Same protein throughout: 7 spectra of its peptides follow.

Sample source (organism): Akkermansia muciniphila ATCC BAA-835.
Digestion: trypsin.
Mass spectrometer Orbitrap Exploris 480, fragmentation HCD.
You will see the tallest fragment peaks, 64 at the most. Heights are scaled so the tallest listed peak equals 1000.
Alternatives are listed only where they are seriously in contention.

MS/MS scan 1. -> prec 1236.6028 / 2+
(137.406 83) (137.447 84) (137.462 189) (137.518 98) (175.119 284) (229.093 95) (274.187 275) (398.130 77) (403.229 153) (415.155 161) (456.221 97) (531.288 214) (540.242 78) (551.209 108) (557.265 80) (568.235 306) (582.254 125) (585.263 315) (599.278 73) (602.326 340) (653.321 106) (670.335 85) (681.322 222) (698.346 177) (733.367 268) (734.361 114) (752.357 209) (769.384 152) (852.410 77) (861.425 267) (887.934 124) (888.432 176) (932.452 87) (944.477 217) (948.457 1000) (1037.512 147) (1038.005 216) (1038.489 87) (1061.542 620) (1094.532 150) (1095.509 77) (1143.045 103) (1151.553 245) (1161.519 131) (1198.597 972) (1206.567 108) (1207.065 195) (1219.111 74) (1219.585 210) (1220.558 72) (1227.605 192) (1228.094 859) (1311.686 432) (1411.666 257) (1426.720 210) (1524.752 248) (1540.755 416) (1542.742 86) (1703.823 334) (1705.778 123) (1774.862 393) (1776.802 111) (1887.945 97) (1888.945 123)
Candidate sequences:
#1 AVNNGEIAYNDIHLSQMAQEVR - confident
Identified fragments:
948.46 → y8
1198.60 → y10
1228.09 → parent-NH3^2
1061.54 → y9
1311.69 → y11
1540.76 → y13
1774.86 → y15
602.33 → y5
1703.82 → y14
585.26 → b6
568.24 → b6-NH3
175.12 → y1
274.19 → y2
733.37 → y6
861.43 → y7
1411.67 → b13
1524.75 → b14
1151.55 → y20^2
681.32 → b7-NH3
944.48 → y16^2
1038.01 → y18^2 iso1
531.29 → y4
1426.72 → y12
752.36 → b8-NH3
1227.61 → parent-H2O^2
698.35 → b7
888.43 → y15^2 iso1
415.16 → int(NNGE)
403.23 → y3
769.38 → b8
1094.53 → y19^2
1037.51 → y18^2
1161.52 → b11
887.93 → y15^2
1888.95 → y16 iso1
1143.05 → y20-NH3^2
1887.95 → y16
456.22 → b5
229.09 → int(NN)
932.45 → b9
557.27 → a6
852.41 → y14^2

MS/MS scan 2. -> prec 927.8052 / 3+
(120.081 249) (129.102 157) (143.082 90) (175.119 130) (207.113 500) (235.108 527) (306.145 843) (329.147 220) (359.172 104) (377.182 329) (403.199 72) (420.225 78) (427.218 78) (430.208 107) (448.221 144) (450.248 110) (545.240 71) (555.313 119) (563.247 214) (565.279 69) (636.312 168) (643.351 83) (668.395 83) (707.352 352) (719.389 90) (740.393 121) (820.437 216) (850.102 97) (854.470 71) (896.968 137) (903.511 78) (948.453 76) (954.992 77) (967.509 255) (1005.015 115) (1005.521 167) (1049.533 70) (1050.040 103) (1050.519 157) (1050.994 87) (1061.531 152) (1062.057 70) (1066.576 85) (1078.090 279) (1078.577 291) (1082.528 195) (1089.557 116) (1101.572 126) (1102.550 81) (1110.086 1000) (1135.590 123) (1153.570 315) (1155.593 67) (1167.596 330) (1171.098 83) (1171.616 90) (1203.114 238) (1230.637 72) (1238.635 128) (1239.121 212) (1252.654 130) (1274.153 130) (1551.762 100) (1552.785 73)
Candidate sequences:
#1 SFAAADPLTDKIGQNVADFLAADM(ox)KR - confident
Identified fragments:
1110.09 → y20^2
306.15 → b3
235.11 → b2
207.11 → a2
707.35 → y6
1167.60 → y21^2
377.18 → b4
1153.57 → y10
967.51 → y8
120.08 → imm. F
1203.11 → y22^2
329.15 → int(AAAD)
820.44 → y7
563.25 → b6
1082.53 → y9
636.31 → y5
1005.52 → y18^2 iso1
448.22 → b5
896.97 → y16^2
1252.65 → y11
175.12 → y1
1274.15 → y24^2
1238.64 → y23^2
1101.57 → y20-NH3^2
1135.59 → y21-CH4SO^2
555.31 → int(PLTDK)
1005.02 → y18^2
450.25 → y3
430.21 → b5-H2O
359.17 → b4-H2O
1551.76 → y14
143.08 → int(AA)
668.40 → int(PLTDKI)
643.35 → y6-CH4SO
427.22 → int(DPLT)
903.51 → y8-CH4SO
420.23 → a5
1230.64 → b12
545.24 → b6-H2O
565.28 → y4

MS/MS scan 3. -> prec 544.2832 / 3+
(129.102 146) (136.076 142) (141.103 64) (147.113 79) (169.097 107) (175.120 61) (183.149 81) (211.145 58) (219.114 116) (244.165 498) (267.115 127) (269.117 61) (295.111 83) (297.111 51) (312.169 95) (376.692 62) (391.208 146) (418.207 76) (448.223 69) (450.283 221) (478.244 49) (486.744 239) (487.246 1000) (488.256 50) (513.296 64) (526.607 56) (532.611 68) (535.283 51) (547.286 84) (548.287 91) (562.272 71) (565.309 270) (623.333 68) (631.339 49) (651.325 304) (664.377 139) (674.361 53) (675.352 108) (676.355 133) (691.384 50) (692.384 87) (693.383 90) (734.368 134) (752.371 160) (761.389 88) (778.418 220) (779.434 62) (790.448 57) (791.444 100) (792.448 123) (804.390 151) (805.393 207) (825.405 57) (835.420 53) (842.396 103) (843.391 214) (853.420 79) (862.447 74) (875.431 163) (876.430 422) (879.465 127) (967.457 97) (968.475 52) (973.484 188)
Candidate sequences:
#1 YRAPYTTNVDFRK - confident
Identified fragments:
651.33 → b5
565.31 → y4
450.28 → y3
778.42 → y6
752.37 → b6
129.10 → y1-H2O
391.21 → b3
136.08 → imm. Y
664.38 → y5
734.37 → b6-H2O
879.47 → y7
967.46 → b8
548.29 → y4-NH3
761.39 → y6-NH3
853.42 → b7
147.11 → y1
418.21 → b7-H2O^2
862.45 → y7-NH3
623.33 → a5
376.69 → b6^2
488.26 → b4

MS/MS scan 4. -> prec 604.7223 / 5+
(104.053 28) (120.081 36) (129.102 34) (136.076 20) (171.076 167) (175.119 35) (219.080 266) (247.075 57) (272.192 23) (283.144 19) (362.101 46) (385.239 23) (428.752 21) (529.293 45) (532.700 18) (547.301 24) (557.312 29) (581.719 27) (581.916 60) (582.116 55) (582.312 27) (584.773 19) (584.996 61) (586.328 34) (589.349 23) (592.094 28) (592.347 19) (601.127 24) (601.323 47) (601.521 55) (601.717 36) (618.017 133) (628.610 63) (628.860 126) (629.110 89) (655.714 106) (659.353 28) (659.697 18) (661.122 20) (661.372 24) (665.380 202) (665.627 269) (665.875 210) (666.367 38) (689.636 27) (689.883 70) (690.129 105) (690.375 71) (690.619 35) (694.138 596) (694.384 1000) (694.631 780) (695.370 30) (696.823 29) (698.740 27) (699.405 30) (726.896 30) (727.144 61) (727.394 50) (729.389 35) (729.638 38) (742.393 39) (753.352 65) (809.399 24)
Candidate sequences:
#1 DMDFFRDKLVLRPSEISNSPEVIRR - confident
Identified fragments:
219.08 → a2
618.02 → y16^3
655.71 → y17^3
585.00 → y15^3
581.92 → y24^5 iso1
247.08 → b2
582.12 → y24^5 iso2
362.10 → b3
529.29 → y9^2
742.39 → y13^2
120.08 → imm. F
175.12 → y1
104.05 → imm. M
581.72 → y24^5
582.31 → y24^5 iso3
547.30 → y14^3
385.24 → y6^2
272.19 → y4^2
428.75 → y7^2
584.77 → b9^2

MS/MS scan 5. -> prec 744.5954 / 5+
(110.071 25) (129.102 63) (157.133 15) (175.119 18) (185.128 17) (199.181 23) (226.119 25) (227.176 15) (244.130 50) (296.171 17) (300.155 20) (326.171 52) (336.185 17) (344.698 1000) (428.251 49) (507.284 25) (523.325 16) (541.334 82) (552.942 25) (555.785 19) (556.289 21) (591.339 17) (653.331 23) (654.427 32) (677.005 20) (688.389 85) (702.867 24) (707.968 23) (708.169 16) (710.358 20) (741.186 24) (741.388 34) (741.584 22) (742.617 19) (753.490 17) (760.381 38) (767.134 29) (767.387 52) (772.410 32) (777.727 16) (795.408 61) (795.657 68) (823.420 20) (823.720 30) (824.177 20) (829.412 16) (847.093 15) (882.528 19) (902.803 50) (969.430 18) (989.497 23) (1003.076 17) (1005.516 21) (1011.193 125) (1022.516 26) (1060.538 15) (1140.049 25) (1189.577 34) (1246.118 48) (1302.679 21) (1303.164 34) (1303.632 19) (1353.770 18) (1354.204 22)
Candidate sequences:
#1 LADKIIVELNAAHSKSAMGLHDVYEPLDPPYRR - confident
Identified fragments:
344.70 → y5^2
1011.19 → b28^3
688.39 → y5
541.33 → b5
326.17 → int(PLD)
902.80 → b25^3
244.13 → int(DK)
428.25 → b4
760.38 → y12^2
741.39 → parent-NH3^5 iso1
654.43 → b6
772.41 → b22^3
1022.52 → y27^3
552.94 → y13^3
110.07 → imm. H
507.28 → y8^2
702.87 → y11^2
741.19 → parent-NH3^5
989.50 → y26^3
199.18 → int(II-CO)
653.33 → y10^2
741.58 → parent-NH3^5 iso2
677.01 → y17^3
823.42 → y21^3
300.16 → b3
882.53 → b8
175.12 → y1
753.49 → b7
296.17 → y4^2
185.13 → b2
336.19 → y5-NH3^2
591.34 → y4
777.73 → y20^3
523.33 → b5-H2O
157.13 → a2
847.09 → y22^3
227.18 → int(II)

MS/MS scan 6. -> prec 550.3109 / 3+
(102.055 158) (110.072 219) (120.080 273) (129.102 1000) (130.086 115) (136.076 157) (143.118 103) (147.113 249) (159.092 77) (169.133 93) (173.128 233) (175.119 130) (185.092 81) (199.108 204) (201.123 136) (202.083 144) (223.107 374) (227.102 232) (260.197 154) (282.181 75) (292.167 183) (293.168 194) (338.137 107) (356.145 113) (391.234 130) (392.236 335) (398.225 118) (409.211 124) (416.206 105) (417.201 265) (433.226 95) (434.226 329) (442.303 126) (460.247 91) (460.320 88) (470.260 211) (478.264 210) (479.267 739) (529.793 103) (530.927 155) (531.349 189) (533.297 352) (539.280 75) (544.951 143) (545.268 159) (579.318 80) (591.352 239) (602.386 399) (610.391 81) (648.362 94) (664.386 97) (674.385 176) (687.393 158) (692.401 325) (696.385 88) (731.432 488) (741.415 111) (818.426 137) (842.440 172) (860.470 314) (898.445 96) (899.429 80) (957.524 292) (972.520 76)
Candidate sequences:
#1 SYKVLTPEEAASLIK - confident
Identified fragments:
129.10 → y1-H2O
479.27 → y9^2
731.43 → y7
602.39 → y6
223.11 → a2
692.40 → b6
860.47 → y8
957.52 → y9
147.11 → y1
591.35 → b5
173.13 → int(SL-CO)
227.10 → int(PE)
470.26 → y9-H2O^2
478.26 → b4
199.11 → int(TP)
531.35 → y5
292.17 → int(YK)
674.39 → b6-H2O
102.06 → imm. E
136.08 → imm. Y
260.20 → y2
201.12 → int(SL)
391.23 → int(YKV)
442.30 → y4-H2O
130.09 → y1-NH3
356.15 → int(PEE)
338.14 → int(PEE-H2O)
529.79 → y10^2
460.32 → y4

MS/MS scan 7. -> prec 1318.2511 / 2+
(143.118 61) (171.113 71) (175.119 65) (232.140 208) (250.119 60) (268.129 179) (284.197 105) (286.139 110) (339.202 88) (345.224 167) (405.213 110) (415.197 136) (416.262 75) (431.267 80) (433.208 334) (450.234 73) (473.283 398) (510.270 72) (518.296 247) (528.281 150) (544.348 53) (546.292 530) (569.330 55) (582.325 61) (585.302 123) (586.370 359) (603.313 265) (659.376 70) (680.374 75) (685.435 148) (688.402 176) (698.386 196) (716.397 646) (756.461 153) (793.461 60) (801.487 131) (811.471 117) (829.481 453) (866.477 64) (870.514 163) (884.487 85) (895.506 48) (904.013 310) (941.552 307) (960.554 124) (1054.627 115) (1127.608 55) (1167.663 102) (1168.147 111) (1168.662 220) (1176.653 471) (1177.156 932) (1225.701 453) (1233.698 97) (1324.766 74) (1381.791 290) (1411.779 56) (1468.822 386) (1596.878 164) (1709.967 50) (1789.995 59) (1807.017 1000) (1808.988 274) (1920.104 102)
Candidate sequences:
#1 GIIPSTFLPLQSGVGNIANAVLGALGR - confident
Identified fragments:
1807.02 → y19
1177.16 → y24^2 iso1
716.40 → b7
546.29 → int(PSTFL)
1176.65 → y24^2
829.48 → b8
1225.70 → y13
473.28 → y5
1468.82 → y16
586.37 → y6
433.21 → int(PSTF)
904.01 → y19^2
941.55 → y10
1381.79 → y15
232.14 → y2
698.39 → b7-H2O
268.13 → int(PST-H2O)
688.40 → a7
345.22 → y3
1596.88 → y17
870.51 → y9
685.44 → y7
801.49 → a8
960.55 → y20^2
811.47 → b8-H2O
1054.63 → y11
1168.15 → y24-NH3^2
286.14 → int(PST)
284.20 → b3
1920.10 → y20
339.20 → int(PLQ)
416.26 → y4
1324.77 → y14
171.11 → b2
175.12 → y1
143.12 → a2
582.33 → int(PLQSGV)
1790.00 → y19-NH3
569.33 → b6
1709.97 → y18
895.51 → y19-NH3^2

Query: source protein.
Succinate CoA transferase (Amuc_0206, B2UMA1).

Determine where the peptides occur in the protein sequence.
SYKVLTPEEAASLIK (2-16), YRAPYTTNVDFRK (79-91), AVNNGEIAYNDIHLSQMAQEVR (92-113), LADKIIVELNAAHSKSAMGLHDVYEPLDPPYRR (151-183), SFAAADPLTDKIGQNVADFLAADMKR (220-245), GIIPSTFLPLQSGVGNIANAVLGALGR (246-272), DMDFFRDKLVLRPSEISNSPEVIRR (320-344).

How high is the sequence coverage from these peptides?
161 of its 498 residues (32%).